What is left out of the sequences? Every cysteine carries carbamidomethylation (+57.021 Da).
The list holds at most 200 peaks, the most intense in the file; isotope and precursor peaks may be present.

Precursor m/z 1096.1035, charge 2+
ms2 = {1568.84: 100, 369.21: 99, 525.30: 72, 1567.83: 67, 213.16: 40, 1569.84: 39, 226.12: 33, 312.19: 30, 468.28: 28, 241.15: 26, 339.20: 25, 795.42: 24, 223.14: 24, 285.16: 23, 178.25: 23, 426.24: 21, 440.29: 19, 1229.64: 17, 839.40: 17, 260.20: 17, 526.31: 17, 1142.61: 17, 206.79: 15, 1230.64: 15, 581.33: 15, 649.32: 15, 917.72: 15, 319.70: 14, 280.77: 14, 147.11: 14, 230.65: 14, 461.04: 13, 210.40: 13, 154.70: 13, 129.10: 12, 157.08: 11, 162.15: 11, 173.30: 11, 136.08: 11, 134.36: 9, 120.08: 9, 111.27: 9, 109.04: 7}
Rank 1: (ac)-VVAGVGVPQLSAIYDVYSALK (probable, 90%)
Formula: C102H163N23O30
Theoretical neutral mass: 2190.1936 Da
Matched intensity: 78%
Bond coverage: 12 of 20
Species: Prevotella intermedia
Labelled peaks:
* 1568.84 = y14 13C
* 369.21 = b4
* 525.30 = b6
* 1567.83 = y14
* 213.16 = a2
* 1569.84 = y14 13C2
* 226.12 = internal PQ
* 312.19 = b3
* 468.28 = b5
* 241.15 = b2
* 339.20 = internal PQL
* 795.42 = y7
* 223.14 = b2-H2O
* 285.16 = internal AGVG
* 426.24 = internal PQLS
* 440.29 = a5
* 1229.64 = y11
* 260.20 = y2
* 526.31 = b6 13C
* 1142.61 = y10
* 1230.64 = y11 13C
* 581.33 = y5
* 147.11 = y1
* 129.10 = y1-H2O
* 136.08 = Imm-Y

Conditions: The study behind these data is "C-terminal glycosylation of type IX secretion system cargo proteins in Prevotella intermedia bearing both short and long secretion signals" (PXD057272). Material from Prevotella intermedia ATCC 25611 = DSM 20706 was analysed. Recorded for this sample: strain: ATCC 25611; medium: brain-heart infusion and tryptic soy broth with hemin, vitamin K and cysteine; time: 24 h growth. The protein sample was treated with trypsin for digestion. Data were collected on Orbitrap Fusion Lumos.